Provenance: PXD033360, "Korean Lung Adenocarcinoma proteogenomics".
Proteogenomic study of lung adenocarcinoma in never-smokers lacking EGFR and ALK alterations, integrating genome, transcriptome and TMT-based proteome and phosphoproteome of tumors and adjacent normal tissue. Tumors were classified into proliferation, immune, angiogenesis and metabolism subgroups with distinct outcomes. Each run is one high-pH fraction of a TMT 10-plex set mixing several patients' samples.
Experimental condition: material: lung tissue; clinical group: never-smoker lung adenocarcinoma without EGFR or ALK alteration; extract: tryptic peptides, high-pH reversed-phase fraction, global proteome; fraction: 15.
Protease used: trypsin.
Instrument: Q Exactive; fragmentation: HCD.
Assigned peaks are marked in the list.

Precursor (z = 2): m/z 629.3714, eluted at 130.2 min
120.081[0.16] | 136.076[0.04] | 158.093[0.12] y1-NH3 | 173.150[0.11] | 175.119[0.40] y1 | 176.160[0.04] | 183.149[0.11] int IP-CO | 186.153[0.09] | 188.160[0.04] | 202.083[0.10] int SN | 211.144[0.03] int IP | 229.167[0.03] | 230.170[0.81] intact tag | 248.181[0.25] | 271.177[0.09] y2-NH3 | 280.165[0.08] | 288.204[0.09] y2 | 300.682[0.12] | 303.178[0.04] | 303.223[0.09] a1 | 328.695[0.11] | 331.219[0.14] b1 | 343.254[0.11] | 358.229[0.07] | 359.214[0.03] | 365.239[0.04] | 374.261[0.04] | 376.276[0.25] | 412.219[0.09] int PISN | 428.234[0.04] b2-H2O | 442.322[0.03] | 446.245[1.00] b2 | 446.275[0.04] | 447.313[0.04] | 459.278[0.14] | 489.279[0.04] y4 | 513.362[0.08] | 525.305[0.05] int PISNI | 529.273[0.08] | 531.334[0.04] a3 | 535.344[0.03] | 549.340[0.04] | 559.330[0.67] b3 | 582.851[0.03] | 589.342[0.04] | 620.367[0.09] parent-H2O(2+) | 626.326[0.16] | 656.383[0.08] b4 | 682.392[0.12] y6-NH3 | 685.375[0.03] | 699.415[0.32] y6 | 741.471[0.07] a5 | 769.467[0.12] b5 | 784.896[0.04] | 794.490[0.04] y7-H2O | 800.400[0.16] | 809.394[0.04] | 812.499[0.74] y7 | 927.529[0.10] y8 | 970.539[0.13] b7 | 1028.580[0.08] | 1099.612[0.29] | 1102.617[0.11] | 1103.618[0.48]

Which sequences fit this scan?
[TMT6plex]-TDIPISNIR (0.99)

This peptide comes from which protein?
Dihydrolipoyllysine-residue acetyltransferase component of pyruvate dehydrogenase complex, mitochondrial (DLAT, P10515), residues 421 to 429.